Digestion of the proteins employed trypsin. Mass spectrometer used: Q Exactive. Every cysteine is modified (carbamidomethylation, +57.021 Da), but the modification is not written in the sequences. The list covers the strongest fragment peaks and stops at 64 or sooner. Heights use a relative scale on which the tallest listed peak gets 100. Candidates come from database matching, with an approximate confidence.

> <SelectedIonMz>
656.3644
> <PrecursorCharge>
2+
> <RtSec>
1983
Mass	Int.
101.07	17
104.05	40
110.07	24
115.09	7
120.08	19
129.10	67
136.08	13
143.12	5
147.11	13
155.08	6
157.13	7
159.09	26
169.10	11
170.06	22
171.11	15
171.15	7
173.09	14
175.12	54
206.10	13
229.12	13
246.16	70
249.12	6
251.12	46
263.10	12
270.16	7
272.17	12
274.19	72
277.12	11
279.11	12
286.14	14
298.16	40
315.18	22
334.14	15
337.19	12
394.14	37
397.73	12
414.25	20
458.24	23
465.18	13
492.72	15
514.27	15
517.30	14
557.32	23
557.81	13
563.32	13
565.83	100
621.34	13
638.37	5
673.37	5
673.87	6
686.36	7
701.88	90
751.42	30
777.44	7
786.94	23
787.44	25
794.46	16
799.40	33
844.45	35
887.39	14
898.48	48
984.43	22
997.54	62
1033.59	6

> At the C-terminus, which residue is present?
Arginine, symbol R.

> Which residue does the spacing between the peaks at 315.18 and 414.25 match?
The spacing comes out at 99.07. That corresponds to valine (V), residue mass 99.07.

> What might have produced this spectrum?
1. WKVVNNIPDAR, secure

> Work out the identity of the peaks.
{"159.09": "Imm-W", "175.12": "y1", "246.16": "y2", "298.16": "b2-NH3", "315.18": "b2", "414.25": "b3", "458.24": "y4", "563.32": "y10++", "799.40": "y7", "898.48": "y8", "997.54": "y9"}
Another precursor seems to contribute: MFDAVGSQPPAAPPARPTR (3+, m/z 656.00): b2 279.11, b3 394.14, b4 465.18, y7 794.46, y10 1033.59